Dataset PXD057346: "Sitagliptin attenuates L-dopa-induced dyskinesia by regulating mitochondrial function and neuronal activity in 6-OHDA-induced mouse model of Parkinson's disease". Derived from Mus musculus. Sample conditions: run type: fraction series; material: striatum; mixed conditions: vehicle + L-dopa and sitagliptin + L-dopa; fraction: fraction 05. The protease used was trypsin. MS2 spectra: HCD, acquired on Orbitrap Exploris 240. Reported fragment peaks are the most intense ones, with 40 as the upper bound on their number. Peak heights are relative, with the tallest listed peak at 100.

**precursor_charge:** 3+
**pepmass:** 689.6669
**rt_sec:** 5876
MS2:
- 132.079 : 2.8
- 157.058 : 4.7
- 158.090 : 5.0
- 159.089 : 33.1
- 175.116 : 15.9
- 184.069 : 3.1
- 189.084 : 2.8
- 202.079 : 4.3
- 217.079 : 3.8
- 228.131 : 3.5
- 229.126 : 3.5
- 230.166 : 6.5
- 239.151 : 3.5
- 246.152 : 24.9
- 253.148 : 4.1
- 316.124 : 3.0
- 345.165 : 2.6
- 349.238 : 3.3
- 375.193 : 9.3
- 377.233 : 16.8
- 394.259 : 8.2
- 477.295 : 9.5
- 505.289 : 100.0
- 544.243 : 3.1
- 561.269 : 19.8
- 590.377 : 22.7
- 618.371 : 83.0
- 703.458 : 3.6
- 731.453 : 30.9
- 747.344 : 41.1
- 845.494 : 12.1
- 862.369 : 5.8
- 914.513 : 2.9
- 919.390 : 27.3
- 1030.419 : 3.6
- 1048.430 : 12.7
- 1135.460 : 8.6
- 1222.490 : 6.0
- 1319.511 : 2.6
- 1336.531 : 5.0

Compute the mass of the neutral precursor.
Taking the proton mass 1.00728 off the m/z and then multiplying by 3 gives 2065.979 Da.

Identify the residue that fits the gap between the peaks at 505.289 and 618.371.
The observed gap, 113.082, agrees with the residue mass of leucine or isoleucine (L/I), 113.084.

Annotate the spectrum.
158.09,y1-NH3
159.09,imm W
175.12,y1
184.07,internal NS-H2O
189.08,internal SE-CO
202.08,internal NS
217.08,internal SE
228.13,internal LN
229.13,y2-NH3
230.17,cleaved tag
246.15,y2
316.12,internal WE
349.24,a1
375.19,y3
377.23,b1
477.30,a2
505.29,b2
544.24,y4-NH3
561.27,y4
590.38,a3
618.37,b3
703.46,a4
731.45,b4
747.34,y5
845.49,b5
862.37,y6
914.51,b6-H2O
919.39,y7
1030.42,y8-H2O
1048.43,y8
1135.46,y9
1222.49,y10
1319.51,y11-NH3
1336.53,y11

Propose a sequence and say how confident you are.
1. (+229.16)-FQILNSSEGDWWEAR: 0.99

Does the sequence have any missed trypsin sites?
None were missed.

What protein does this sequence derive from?
Tyrosine-protein kinase Fyn (Fyn, P39688), residues 109 to 123.

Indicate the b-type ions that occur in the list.
b1, b2, b3, b4 and b5.